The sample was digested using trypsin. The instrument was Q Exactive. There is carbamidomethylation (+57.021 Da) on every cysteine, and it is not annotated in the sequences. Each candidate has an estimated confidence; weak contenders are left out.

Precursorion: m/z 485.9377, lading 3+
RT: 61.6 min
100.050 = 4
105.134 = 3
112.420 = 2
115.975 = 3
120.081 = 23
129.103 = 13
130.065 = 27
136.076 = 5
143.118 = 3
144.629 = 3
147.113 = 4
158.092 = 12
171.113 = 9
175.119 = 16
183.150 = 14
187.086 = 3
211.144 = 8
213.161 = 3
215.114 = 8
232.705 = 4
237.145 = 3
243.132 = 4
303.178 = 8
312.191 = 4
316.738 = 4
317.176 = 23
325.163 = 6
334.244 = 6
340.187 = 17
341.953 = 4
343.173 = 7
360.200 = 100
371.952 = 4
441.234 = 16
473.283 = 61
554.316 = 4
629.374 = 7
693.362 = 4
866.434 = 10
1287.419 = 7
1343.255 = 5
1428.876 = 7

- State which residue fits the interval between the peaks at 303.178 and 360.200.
  Measured gap 57.022 versus residue mass 57.021: a match to glycine (G).

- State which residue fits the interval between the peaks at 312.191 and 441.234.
  With a residue mass of 129.043, glutamate (E) matches the gap of 129.043.

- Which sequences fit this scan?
  #1 TPIELSWGVLGAGR (very high, 99%)

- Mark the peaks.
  {"158.092": "y1-17", "171.113": "a2", "175.119": "y1", "183.150": "internal PI-28", "211.144": "internal PI", "213.161": "internal VL", "215.114": "y2-17", "237.145": "y5^2+", "243.132": "internal IE", "303.178": "y3", "312.191": "b3", "340.187": "internal PIE", "343.173": "y4-17", "360.200": "y4", "441.234": "b4", "473.283": "y5", "554.316": "b5", "629.374": "y7", "866.434": "b8-18"}

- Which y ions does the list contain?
  y1, y3, y4, y5 and y7.

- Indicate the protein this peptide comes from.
  Lipoprotein (TPE_2738, S5ZXH5, Treponema pedis), residues 125 to 138.